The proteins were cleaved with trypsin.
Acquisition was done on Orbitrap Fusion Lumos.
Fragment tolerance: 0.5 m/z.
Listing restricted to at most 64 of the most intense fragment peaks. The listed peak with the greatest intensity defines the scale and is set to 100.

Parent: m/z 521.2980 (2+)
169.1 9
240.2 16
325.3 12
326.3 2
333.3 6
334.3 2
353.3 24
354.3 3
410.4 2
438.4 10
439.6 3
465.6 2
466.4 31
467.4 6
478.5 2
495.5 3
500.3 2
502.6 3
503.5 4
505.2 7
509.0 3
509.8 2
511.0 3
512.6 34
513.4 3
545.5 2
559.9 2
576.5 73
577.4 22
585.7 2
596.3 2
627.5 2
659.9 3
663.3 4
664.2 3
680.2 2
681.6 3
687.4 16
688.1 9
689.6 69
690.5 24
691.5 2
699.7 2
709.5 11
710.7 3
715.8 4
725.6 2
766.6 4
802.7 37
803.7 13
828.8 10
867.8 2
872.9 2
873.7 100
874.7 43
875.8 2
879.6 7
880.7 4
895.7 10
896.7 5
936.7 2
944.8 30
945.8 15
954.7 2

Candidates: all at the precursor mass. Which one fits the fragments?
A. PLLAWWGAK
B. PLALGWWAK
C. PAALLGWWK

Pick C, PAALLGWWK. Ion matches (b and y): 2 for A, 2 for B and 12 for C.

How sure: 99%
Fragment ions:
m/z 873.7: y7
m/z 576.5: y4
m/z 689.6: y5
m/z 874.7: y7 iso1
m/z 802.7: y6
m/z 512.6: p-H2O++
m/z 466.4: b5
m/z 944.8: y8
m/z 690.5: y5 iso1
m/z 353.3: b4
m/z 577.4: y4 iso1
m/z 240.2: b3
m/z 945.8: y8 iso1
m/z 803.7: y6 iso1
m/z 325.3: a4
m/z 709.5: b7
m/z 895.7: b8
m/z 438.4: a5
m/z 169.1: b2
m/z 333.3: y2
m/z 467.4: b5 iso1
m/z 896.7: b8 iso1
m/z 710.7: b7 iso1
m/z 354.3: b4 iso1
m/z 495.5: a6
m/z 681.6: a7